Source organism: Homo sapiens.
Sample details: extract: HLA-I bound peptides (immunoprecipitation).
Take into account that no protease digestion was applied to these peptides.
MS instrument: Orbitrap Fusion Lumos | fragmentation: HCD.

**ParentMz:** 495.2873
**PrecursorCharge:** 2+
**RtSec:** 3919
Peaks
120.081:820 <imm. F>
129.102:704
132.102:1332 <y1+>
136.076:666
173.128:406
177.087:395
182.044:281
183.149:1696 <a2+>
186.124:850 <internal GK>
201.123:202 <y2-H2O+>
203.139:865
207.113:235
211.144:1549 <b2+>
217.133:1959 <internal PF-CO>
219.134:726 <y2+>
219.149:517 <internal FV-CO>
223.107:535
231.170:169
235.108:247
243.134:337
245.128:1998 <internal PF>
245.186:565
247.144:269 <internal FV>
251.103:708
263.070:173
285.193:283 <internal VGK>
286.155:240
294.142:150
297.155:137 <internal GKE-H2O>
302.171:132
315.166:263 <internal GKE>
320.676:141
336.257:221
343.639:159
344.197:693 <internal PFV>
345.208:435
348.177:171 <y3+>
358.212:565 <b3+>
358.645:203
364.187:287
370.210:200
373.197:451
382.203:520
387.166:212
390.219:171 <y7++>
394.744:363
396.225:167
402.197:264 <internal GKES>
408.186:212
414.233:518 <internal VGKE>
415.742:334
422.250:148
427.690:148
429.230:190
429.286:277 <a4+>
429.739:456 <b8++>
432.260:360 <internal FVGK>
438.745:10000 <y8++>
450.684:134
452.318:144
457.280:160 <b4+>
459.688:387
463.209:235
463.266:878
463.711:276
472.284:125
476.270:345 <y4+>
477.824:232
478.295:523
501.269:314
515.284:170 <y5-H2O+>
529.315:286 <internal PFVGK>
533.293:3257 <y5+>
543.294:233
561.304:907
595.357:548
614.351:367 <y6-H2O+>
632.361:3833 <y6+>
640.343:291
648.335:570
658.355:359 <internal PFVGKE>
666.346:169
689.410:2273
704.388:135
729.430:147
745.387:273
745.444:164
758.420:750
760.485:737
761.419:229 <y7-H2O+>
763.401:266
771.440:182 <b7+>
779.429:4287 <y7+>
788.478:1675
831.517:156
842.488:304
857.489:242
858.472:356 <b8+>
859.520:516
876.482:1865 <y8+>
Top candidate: LPFVGKESI
Certainty: very strong, 98%
Not ruled out: none in contention
Modified residues: none; Backbone bonds with an ion: 8 of 8; Source protein: General transcription factor 3C polypeptide 4 (GTF3C4, Q9UKN8); Protein's organism: Homo sapiens; Residues the ladder does not order: none